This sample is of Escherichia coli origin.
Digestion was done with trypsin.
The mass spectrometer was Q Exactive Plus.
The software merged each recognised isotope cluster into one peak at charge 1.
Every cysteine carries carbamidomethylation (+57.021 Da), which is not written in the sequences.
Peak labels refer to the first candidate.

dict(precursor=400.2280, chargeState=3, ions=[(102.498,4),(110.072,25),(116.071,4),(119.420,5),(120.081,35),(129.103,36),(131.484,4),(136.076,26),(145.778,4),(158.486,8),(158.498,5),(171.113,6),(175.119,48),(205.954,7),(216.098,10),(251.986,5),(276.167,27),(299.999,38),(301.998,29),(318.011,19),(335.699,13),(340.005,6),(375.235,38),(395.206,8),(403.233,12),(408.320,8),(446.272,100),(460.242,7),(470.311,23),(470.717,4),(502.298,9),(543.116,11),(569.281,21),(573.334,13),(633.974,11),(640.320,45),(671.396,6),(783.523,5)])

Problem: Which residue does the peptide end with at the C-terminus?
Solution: Arginine [R].

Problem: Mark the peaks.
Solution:
y1 +R 175.119
y2 +T 276.167
y3 +V 375.235
y4 +A 446.272
b6 569.281
b7 +A 640.320
internal-AV 171.113
imm(H) 110.072
imm(F) 120.081

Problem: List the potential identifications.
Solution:
1. FAHAAAAIAVTR (near certain, 99%)

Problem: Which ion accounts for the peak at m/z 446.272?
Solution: m/z 446.272 is identified as y4, representing the last 4 residues (AVTR), charge 1+.